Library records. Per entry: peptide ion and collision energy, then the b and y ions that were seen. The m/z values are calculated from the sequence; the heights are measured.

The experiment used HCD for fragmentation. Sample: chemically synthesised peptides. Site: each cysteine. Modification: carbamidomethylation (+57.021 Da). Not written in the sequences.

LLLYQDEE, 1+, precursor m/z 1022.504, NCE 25
[227.18, 125][b2]  [340.26, 406][b3]  [392.13, 93][y3]
[503.32, 122][b4]  [520.19, 999][y4]  [631.38, 370][b5]
[683.25, 808][y5]  [746.41, 147][b6]  [796.34, 348][y6]
[875.45, 123][b7]

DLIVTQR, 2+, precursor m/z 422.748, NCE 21
[175.12, 31][y1]  [229.12, 596][b2]  [252.15, 11][y4^2+]
[303.18, 31][y2]  [308.69, 149][y5^2+]  [342.20, 242][b3]
[365.23, 10][y6^2+]  [404.23, 381][y3]  [441.27, 27][b4]
[503.29, 999][y4]  [542.32, 5][b5]  [616.38, 740][y5]

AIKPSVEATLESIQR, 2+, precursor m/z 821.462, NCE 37
[175.12, 168][y1]  [503.29, 194][y4]  [665.35, 50][y12^2+]
[729.40, 91][y13^2+]  [745.42, 57][y6]  [846.47, 92][y7]
[917.51, 233][y8]  [1046.55, 235][y9]  [1145.62, 112][y10]
[1232.65, 185][y11]  [1329.70, 999][y12]